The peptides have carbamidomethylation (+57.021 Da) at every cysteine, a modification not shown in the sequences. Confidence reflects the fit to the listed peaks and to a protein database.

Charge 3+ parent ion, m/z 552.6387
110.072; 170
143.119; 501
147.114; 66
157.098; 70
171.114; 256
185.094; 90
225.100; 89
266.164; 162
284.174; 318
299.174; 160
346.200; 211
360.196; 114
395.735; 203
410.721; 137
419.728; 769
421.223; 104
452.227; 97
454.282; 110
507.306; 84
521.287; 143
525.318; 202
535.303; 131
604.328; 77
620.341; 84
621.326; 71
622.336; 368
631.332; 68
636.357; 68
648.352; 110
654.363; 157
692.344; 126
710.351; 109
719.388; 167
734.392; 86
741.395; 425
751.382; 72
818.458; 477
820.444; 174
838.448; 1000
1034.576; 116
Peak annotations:
  147.114 y_1
  284.174 y_2
  454.282 y_4
  525.318 y_5
  654.363 y_6
  741.395 y_7
  838.448 y_8
  419.728 y_8++
  1034.576 y_10
  171.114 b_2
  299.174 b_3
  535.303 b_5
  622.336 b_6
  719.388 b_7
  360.196 b_7++
  818.458 b_8
  266.164 y_2-H2O
  636.357 y_6-H2O
  820.444 y_8-H2O
  410.721 y_8-H2O++
  734.392 y_14-H2O++
  604.328 b_6-H2O
  621.326 b_13-H2O++
  143.119 a_2
  507.306 a_5
  157.098 SP-CO internal
  185.094 SP internal
  225.100 HS internal
  421.223 VHSP internal
  452.227 QVHS internal
  110.072 immonium H
Best hit: AVQVHSPVPSEAGIHK
Reliability: very high, 99%
Alternatives: none in contention
Theoretical neutral mass: 1654.8791 Da
Bond coverage: 12 of 15
Measured neutral mass: 1654.894 Da

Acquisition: Biological source: Homo sapiens. For these spectra the fragmentation method was HCD.